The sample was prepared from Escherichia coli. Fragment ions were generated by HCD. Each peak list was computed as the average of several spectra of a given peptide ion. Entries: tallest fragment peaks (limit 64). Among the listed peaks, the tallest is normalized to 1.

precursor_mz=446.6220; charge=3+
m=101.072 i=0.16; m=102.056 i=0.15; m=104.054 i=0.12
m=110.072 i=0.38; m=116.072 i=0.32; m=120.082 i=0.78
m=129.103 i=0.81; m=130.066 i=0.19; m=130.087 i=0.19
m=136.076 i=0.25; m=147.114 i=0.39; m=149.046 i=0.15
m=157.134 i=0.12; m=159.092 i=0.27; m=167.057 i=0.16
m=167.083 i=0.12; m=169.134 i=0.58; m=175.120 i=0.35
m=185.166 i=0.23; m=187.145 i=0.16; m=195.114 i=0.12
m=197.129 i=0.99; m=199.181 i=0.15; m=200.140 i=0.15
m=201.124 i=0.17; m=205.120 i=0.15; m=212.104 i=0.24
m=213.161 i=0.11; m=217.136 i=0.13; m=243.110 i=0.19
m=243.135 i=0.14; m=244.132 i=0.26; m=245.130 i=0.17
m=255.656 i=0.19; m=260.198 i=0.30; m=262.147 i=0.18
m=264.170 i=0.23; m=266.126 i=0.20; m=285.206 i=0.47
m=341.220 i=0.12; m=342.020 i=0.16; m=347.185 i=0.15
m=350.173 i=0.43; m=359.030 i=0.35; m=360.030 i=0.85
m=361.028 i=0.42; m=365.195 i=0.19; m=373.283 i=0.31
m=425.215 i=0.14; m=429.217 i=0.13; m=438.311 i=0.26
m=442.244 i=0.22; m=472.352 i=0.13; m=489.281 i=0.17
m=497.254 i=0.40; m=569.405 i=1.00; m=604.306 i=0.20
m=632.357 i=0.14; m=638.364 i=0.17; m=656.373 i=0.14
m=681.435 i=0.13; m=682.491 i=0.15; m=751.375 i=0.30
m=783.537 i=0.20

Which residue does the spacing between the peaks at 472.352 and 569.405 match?
The separation is 97.053, consistent with proline (P) at residue mass 97.053.

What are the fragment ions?
y1	147.11
y2	260.20
y3	373.28
y3++	187.15
y4	472.35
y5	569.41
y5++	285.21
y6	682.49
y7	783.54
b2	200.14
b4	442.24
b6	656.37
y1-H2O	129.10
y1-NH3	130.09
b4-NH3	425.22
b6-H2O	638.36
immonium Q	101.07

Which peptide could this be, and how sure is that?
AKNQITLPVILK, 0.99

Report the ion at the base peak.
mz=569.405; ion=y5; description=the last 5 residues (PVILK), charge 1+

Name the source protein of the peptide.
Hydroxyacylglutathione hydrolase GloB (gloB, P0AC84), residues 197 to 208.

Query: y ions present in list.
y1, y2, y3, y4, y5, y6 and y7.

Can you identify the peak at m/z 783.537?
m/z 783.537 is identified as y7, representing the last 7 residues (TLPVILK), charge 1+.